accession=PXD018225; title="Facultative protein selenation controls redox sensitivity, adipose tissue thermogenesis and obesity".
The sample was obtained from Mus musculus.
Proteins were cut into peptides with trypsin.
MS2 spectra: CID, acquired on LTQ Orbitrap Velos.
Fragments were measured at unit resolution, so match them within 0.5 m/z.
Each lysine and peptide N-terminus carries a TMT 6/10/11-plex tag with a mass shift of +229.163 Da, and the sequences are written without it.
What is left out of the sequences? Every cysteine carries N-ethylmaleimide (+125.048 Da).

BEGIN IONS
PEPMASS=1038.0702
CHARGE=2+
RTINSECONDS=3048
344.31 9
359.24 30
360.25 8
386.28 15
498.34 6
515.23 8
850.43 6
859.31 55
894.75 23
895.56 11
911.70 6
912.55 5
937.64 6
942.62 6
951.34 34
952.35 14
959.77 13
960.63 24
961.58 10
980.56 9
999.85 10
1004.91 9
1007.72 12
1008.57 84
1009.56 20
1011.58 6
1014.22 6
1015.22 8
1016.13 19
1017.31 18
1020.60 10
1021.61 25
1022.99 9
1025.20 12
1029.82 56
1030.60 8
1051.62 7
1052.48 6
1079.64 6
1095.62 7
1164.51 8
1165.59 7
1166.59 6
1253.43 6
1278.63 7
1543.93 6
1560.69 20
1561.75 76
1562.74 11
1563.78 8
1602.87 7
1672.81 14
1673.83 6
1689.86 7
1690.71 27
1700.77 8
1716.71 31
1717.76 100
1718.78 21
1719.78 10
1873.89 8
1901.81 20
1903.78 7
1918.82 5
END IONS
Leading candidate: REPWLLASQYQDAIR
Assignment confidence: 0.99
Not ruled out: nothing close
Modified residues: only the fixed ones; Molecular formula: C91[13C]4H148N25[15N]O26; Monoisotopic mass: 2074.1163 Da; Mass error: +4.6 ppm; Intensity explained: 35%; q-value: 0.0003; Protein match: Neutral alpha-glucosidase AB (Ganab, Q8BHN3); Position in protein: 684-698; Residues whose order the peaks leave open: P3-L5, S8-D12, A13-I14
Assignments:
  1029.82 parent-NH3^2+
  859.31 b12^2+
  951.34 b14^2+
  1716.71 b12
  359.24 y3
  894.75 b13^2+ or b5-NH3
  1560.69 y13
  386.28 b1
  1672.81 y14-NH3
  1007.72 b6-NH3
  980.56 y8
  1164.51 y10
  360.25 y3 M+1
  515.23 b2
  1689.86 y14
  1051.62 y9
  1095.62 b7
  911.70 b5
  1673.83 y14-NH3 M+1
  498.34 b2-NH3
  1543.93 y13-NH3